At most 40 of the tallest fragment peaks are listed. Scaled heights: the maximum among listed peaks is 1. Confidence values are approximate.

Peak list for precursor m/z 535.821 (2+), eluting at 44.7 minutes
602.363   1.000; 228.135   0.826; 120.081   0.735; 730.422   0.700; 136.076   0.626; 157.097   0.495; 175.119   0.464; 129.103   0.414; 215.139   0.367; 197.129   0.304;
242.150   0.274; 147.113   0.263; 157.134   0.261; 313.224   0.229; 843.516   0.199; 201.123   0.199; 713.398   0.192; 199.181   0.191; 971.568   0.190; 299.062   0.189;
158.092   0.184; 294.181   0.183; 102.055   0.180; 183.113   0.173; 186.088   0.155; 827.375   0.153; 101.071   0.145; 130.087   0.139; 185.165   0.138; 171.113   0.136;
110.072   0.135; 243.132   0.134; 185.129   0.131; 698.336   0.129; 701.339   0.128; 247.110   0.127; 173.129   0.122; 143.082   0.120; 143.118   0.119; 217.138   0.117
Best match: VGALQGGLTVR
Confidence: 0.99
Modifications: none; Theoretical neutral mass: 1069.6244 Da; Intensity explained: 62%; Bond coverage: 6 of 10; Observed mass: 1069.627 Da
Peak identities:
101.071  Imm-Q
129.103  a2
143.118  internal GL-CO
157.097  b2
157.134  internal AL-CO
158.092  y1-NH3
171.113  internal GL
173.129  internal TV-CO
175.119  y1
183.113  internal TV-H2O
185.129  internal AL
186.088  internal QG
197.129  internal LT-H2O
201.123  internal TV
215.139  internal LT
228.135  b3
242.150  internal LQ
602.363  y6
713.398  y7-NH3
730.422  y7
971.568  y10

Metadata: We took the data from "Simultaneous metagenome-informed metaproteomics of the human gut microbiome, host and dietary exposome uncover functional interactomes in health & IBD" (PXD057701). Species listed for the study: Homo sapiens and Mus musculus. The peptides result from digestion with trypsin. Precursor fragmentation: HCD.